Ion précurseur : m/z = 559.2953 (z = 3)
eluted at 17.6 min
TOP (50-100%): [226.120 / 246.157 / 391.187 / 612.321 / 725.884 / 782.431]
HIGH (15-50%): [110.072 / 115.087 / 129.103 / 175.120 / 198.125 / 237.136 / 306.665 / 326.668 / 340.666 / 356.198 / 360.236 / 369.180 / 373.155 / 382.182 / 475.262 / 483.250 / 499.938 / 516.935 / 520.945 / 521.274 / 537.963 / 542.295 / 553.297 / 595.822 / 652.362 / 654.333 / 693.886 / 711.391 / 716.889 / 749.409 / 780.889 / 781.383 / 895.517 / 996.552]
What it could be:
  PQM(+15.99)IGHTLAVHDGRK (50%)
  PQM(+15.99)IGHTIAVHDGRK (50%)
Neutral mass: 1674.864 Da
Peak labels (top candidate): 110.07 = imm H, 129.10 = y1-H2O, 198.13 = a2, 226.12 = b2, 237.14 = internal-VH, 306.67 = y5(2+), 340.67 = b6(2+), 356.20 = y6(2+), 360.24 = y3, 373.16 = b3, 382.18 = b7-H2O(2+), 391.19 = b7(2+), 475.26 = y4, 483.25 = b9(2+), 537.96 = p-CH4SO(3+), 553.30 = p-H2O(3+), 595.82 = y11(2+), 612.32 = y5, 652.36 = y12(2+), 693.89 = y13-CH4SO(2+), 711.39 = y6, 716.89 = y13-H2O(2+), 725.88 = y13(2+), 782.43 = y7, 895.52 = y8, 996.55 = y9

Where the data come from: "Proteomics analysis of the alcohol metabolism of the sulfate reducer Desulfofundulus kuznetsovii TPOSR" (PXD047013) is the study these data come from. In terms of species, the sample is from Desulfofundulus sp. TPOSR. Sample details: strain: TPOSR (DSM 110707); genome: GCF_011393055.1; material: cells; treatment: lactate (20 mM) as electron donor; time: mid-exponential phase. Proteins were subjected to digestion with trypsin. Acquisition: HCD on Orbitrap Exploris 480.